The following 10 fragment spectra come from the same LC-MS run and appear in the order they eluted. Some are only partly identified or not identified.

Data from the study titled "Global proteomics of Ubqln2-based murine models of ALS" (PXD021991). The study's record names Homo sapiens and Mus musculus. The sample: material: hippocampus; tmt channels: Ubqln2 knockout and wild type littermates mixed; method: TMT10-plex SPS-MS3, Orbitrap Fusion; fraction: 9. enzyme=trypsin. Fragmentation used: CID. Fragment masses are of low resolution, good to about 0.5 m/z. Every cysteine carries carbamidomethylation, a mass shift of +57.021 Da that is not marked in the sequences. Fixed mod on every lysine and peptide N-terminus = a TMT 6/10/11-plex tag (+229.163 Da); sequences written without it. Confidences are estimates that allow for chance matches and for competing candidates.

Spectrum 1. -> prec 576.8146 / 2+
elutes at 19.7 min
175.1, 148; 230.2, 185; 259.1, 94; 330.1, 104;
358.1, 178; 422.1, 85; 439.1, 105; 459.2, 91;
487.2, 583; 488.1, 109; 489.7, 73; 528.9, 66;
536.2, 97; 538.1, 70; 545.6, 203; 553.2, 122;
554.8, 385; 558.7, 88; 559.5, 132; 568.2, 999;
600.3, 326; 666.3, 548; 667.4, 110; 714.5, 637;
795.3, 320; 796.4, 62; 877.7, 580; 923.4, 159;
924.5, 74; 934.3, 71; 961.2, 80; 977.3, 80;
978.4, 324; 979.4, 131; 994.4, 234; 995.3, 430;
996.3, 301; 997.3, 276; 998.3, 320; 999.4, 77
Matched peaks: 175.1 = y1+, 439.1 = y3+, 553.2 = y4+, 666.3 = y5+, 795.3 = y6+, 358.1 = b1+, 487.2 = b2+, 600.3 = b3+, 714.5 = b4+, 978.4 = b6+, 259.1 = y2-NH3+, 422.1 = y3-NH3+, 536.2 = y4-NH3+, 961.2 = b6-NH3+, 330.1 = a1+, 459.2 = a2+, 488.1 = b2+ M+1, 667.4 = y5+ M+1, 796.4 = y6+ M+1, 979.4 = b6+ M+1
Leading candidate: QEINYTR
Estimated confidence: 99%

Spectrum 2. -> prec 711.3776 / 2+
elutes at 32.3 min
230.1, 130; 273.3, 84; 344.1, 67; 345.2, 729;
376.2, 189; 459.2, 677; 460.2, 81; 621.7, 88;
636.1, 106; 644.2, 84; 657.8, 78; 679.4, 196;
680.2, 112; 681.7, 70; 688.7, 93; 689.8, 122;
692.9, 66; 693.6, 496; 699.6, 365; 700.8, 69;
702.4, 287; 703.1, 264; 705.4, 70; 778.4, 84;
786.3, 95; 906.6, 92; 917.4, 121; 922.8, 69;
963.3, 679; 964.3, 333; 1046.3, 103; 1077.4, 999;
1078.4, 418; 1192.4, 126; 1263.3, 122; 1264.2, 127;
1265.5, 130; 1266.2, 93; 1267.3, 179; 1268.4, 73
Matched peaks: 376.2 = y1+, 778.4 = y5+, 963.3 = y8+, 344.1 = b1+, 459.2 = b2+, 644.2 = b5+, 786.3 = b7+, 917.4 = b8+, 1046.3 = b9+, 702.4 = precursor-H2O++, 703.1 = precursor-NH3++, 460.2 = b2+ M+1, 964.3 = y8+ M+1
Leading candidate: NN[Deamidated]GGAAAMEK
Estimated confidence: 95%

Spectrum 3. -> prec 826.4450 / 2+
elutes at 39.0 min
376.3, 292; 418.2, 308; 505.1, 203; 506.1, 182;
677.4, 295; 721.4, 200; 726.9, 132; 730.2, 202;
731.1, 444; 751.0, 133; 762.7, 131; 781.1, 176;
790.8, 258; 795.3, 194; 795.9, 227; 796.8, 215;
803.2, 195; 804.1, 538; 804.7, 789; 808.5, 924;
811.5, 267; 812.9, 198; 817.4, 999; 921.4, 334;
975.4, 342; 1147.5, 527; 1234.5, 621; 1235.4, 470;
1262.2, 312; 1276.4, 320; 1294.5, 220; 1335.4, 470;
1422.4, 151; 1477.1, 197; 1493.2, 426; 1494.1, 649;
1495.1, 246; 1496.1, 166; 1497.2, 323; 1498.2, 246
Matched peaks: 376.3 = y1+, 505.1 = y2+, 721.4 = y4+, 921.4 = y6+, 1234.5 = y9+, 1335.4 = y10+, 418.2 = b2+, 731.1 = b5+, 1147.5 = b9+, 1276.4 = b10+, 817.4 = precursor-H2O++, 1235.4 = y9+ M+1
Leading candidate: STPSQ[Deamidated]VTSEEK
Estimated confidence: 95%

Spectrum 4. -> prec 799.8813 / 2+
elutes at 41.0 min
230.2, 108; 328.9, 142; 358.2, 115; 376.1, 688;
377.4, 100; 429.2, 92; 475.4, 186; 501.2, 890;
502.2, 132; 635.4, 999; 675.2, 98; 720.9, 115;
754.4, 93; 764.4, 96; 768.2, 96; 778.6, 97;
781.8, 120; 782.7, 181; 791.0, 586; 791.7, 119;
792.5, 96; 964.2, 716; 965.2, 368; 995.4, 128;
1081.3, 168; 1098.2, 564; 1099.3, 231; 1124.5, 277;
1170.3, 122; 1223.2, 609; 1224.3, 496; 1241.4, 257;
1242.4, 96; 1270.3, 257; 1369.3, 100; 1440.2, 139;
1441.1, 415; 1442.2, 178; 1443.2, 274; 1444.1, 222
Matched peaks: 376.1 = y1+, 635.4 = y4+, 1098.2 = y8+, 1270.3 = y10+, 328.9 = b1+, 501.2 = b3+, 964.2 = b7+, 1223.2 = b10+, 1081.3 = y8-NH3+, 358.2 = a2+ or y1-H2O+, 791.0 = precursor-H2O++, 502.2 = b3+ M+1, 965.2 = b7+ M+1, 1099.3 = y8+ M+1, 1224.3 = b10+ M+1
Leading candidate: VGDCMGDSGDK
Estimated confidence: 95%

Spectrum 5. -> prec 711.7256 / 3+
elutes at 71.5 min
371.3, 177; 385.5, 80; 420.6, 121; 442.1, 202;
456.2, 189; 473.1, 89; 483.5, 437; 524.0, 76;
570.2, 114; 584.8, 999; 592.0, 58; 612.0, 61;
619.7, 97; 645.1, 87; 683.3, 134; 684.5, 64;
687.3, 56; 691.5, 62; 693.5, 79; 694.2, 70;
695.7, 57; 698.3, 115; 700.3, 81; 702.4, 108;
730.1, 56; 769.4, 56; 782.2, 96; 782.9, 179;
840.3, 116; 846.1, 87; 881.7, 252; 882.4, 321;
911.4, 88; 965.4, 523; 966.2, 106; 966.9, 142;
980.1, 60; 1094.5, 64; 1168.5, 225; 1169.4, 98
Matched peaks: 442.1 = y4+, 570.2 = y5+, 683.3 = y6+, 965.4 = y9+, 483.5 = y9++, 1094.5 = y10+, 612.0 = y11++, 698.3 = b5+, 769.4 = b6+, 840.3 = b7+, 420.6 = b7++, 911.4 = b8+, 456.2 = b8++, 1168.5 = b10+, 584.8 = b10++, 782.2 = b14++, 882.4 = b16++, 980.1 = b18++, 966.2 = y9+ M+1, 1169.4 = b10+ M+1
Leading candidate: TAPQAAAAQEPGQIQAPVR
Estimated confidence: 99%

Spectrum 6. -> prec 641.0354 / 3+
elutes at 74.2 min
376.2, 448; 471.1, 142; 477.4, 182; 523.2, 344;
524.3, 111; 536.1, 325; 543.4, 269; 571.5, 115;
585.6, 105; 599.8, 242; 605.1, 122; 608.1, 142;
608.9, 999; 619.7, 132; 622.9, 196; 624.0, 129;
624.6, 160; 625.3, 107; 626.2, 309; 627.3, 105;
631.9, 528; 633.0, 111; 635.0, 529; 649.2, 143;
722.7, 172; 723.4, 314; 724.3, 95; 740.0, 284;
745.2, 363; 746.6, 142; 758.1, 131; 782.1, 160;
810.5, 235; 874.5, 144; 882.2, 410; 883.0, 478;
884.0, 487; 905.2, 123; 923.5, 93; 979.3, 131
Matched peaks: 376.2 = y1+, 477.4 = y2+, 723.4 = y4+, 923.5 = y6+, 782.1 = y12++, 543.4 = b8++, 599.8 = b9++, 649.2 = b10++, 722.7 = b11++, 635.0 = precursor-H2O+++, 724.3 = y4+ M+1
Leading candidate: EGNRPTNSIVFTK
Estimated confidence: 99%

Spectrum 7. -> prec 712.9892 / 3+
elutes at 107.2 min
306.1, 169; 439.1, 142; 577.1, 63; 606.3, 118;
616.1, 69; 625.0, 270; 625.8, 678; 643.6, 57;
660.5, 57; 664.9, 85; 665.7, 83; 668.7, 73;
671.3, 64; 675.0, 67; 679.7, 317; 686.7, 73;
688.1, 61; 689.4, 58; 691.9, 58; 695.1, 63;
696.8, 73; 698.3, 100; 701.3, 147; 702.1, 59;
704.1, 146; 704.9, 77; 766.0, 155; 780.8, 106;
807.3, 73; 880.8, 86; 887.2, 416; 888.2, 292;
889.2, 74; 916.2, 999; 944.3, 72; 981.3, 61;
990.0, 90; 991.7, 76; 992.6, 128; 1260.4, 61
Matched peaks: 306.1 = y2+, 606.3 = y5+, 439.1 = y7++, 992.6 = y8+, 625.0 = y10++, 880.8 = y14++, 671.3 = b3+, 887.2 = b5+, 766.0 = b10++, 916.2 = b13++, 981.3 = b14++, 888.2 = b5+ M+1
Leading candidate: FMYTDWADRDNGEMR via the M+1 peak
Estimated confidence: 99%

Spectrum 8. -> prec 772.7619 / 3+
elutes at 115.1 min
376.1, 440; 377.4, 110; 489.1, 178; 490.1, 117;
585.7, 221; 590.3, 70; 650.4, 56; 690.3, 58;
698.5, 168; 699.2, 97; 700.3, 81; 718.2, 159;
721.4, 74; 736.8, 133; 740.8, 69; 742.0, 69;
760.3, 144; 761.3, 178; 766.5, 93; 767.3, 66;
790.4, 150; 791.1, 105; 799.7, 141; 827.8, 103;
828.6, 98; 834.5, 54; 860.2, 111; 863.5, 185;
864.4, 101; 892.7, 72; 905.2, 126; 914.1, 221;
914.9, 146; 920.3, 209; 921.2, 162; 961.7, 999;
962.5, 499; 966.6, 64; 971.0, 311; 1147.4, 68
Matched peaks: 376.1 = y1+, 489.1 = y2+, 590.3 = y3+, 718.2 = y5+, 650.4 = y11++, 698.5 = y12++, 742.0 = y13++, 920.3 = b7+, 799.7 = b14++, 827.8 = b15++, 863.5 = b16++, 914.1 = b17++, 971.0 = b18++, 790.4 = b14-H2O++, 961.7 = b18-H2O++, 766.5 = precursor-H2O+++
Leading candidate: STCAPSSPPTPATLGATIK via the M+1 peak
Estimated confidence: 90%

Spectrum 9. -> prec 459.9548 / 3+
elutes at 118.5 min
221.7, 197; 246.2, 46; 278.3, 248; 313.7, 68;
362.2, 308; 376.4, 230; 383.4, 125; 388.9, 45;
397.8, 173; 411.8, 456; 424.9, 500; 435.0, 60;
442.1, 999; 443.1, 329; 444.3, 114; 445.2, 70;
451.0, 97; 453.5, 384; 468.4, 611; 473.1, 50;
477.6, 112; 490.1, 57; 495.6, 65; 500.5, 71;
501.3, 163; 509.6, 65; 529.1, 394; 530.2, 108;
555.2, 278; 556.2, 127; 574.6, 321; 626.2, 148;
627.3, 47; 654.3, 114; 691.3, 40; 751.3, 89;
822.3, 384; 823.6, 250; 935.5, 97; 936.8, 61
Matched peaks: 246.2 = y2+, 442.1 = y4+, 221.7 = y4++, 555.2 = y5+, 278.3 = y5++, 654.3 = y6+, 751.3 = y7+, 376.4 = y7++, 424.9 = y8++, 529.1 = b3+, 626.2 = b4+, 313.7 = b4++, 362.2 = b5++, 822.3 = b6+, 411.8 = b6++, 935.5 = b7+, 468.4 = b7++, 501.3 = a3+, 453.5 = precursor-H2O+++, 443.1 = y4+ M+1, 530.2 = b3+ M+1, 556.2 = y5+ M+1, 627.3 = b4+ M+1
Leading candidate: LGEPPVLPVAR via the M+1 peak
Estimated confidence: 99%

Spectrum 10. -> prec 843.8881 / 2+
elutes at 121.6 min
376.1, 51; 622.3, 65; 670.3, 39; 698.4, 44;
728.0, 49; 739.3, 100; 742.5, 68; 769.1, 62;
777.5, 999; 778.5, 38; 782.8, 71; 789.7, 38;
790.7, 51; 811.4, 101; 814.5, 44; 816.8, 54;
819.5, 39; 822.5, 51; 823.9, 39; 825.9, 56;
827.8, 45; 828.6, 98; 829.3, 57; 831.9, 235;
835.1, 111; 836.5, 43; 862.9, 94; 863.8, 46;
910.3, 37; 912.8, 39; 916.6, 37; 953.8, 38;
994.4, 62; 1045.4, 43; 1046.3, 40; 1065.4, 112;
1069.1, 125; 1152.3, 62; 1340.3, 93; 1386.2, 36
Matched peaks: 622.3 = y6+, 994.4 = b7+, 1065.4 = b8+, 1152.3 = b9+, 1340.3 = b11+ or y13-H2O+, 835.1 = precursor-H2O++
Leading candidate: VSDFGQMASGMNVD
Estimated confidence: 80%